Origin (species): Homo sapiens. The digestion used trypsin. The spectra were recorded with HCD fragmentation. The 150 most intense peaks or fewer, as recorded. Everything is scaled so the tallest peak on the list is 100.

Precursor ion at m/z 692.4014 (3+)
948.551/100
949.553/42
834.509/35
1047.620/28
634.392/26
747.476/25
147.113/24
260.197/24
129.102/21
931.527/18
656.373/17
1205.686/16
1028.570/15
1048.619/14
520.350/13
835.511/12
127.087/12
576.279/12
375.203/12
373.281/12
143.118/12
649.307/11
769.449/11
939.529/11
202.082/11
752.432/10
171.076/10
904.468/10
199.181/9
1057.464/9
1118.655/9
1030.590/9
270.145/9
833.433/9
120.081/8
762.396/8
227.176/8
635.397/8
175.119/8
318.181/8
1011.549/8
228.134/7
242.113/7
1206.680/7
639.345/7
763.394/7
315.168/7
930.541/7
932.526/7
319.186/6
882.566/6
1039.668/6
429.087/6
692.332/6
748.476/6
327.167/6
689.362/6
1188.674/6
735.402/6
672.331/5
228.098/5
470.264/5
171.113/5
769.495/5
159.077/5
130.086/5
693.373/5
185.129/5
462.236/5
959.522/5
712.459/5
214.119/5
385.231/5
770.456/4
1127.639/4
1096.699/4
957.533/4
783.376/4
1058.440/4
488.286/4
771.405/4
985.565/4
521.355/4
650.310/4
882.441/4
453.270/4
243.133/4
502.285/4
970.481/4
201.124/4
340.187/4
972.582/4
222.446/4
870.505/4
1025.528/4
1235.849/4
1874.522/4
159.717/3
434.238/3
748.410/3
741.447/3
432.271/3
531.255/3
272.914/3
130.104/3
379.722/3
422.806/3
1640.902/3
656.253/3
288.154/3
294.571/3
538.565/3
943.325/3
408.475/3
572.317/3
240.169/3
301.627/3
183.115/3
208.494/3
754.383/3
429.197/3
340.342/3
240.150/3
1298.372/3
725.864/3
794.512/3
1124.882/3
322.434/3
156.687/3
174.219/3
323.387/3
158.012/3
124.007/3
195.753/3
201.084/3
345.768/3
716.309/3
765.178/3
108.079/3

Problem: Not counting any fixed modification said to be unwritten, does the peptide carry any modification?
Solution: Yes, it has carbamylation on the N-terminus.

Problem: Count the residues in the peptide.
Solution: Residues: 18.

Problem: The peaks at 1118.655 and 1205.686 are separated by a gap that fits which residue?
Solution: The gap comes to 87.031. The residue that fits is serine (S), residue mass 87.032.

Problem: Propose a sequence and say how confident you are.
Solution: (+43.01)-KKIENLTSAVNSLNFIIK
Assignment confidence: 85%
Could also be: KK(+43.01)IENLTSAVNSLNFIIK (prob. 10%)

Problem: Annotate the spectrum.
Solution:
* 120.081 = imm(F)
* 129.102 = y(1)-H2O
* 130.086 = y(1)-NH3
* 130.104 = y(1)-H2O isotope
* 143.118 = int. AV-CO
* 147.113 = y(1)
* 159.077 = int. SA
* 171.113 = int. AV
* 199.181 = int. II-CO
* 201.124 = int. SL
* 202.082 = int. NS
* 214.119 = int. VN
* 227.176 = int. II
* 228.134 = int. NL
* 243.133 = int. IE
* 260.197 = y(2)
* 315.168 = int. NSL
* 373.281 = y(3)
* 375.203 = int. LNF
* 385.231 = b(6) 2+
* 462.236 = int. SLNF
* 470.264 = b(8)-H2O 2+
* 488.286 = int. LNFI
* 520.350 = y(4)
* 521.355 = y(4) isotope
* 634.392 = y(5)
* 635.397 = y(5) isotope
* 639.345 = b(5)-NH3
* 656.373 = b(5)
* 747.476 = y(6)
* 748.476 = y(6) isotope
* 752.432 = b(6)-NH3
* 769.449 = b(6)
* 770.456 = b(6) isotope
* 834.509 = y(7)
* 835.511 = y(7) isotope
* 870.505 = b(7)
* 930.541 = y(8)-H2O
* 931.527 = y(8)-NH3
* 932.526 = y(8)-NH3 isotope
* 939.529 = b(8)-H2O
* 948.551 = y(8)
* 949.553 = y(8) isotope
* 957.533 = b(8)
* 1011.549 = b(9)-NH3
* 1028.570 = b(9)
* 1030.590 = y(9)-NH3
* 1047.620 = y(9)
* 1048.619 = y(9) isotope
* 1118.655 = y(10)
* 1127.639 = b(10)
* 1205.686 = y(11)
* 1206.680 = y(11) isotope

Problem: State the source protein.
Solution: Multimerin-1 (MMRN1, Q13201), residues 676 to 693.